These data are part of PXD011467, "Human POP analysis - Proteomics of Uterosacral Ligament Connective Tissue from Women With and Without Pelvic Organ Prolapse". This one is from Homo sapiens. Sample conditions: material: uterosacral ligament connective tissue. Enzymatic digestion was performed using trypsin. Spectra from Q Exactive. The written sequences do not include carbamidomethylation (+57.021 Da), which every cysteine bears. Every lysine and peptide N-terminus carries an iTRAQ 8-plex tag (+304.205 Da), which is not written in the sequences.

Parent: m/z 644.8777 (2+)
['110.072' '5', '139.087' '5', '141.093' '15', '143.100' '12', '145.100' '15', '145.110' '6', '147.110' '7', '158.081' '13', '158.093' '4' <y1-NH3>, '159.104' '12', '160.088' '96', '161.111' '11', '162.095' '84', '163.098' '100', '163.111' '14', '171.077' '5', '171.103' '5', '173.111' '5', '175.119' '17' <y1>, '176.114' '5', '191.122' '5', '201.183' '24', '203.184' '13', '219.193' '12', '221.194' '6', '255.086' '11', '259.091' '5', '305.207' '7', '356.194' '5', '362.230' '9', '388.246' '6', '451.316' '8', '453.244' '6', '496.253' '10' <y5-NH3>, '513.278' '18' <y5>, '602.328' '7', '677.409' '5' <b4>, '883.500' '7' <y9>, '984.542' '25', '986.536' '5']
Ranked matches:
#1 TATVVPPSGR [probable, 85%]
PTMs: only the fixed ones
Calculated mass: 1287.7454 Da
Explained intensity: 10%
Bond coverage: 4 of 9
Protein match: Filamin-A (FLNA, P21333)
Precursor neutral mass: 1287.741 Da
Termini: one end was not made by the enzyme
Order taken from the database: A2-V4, P6-G9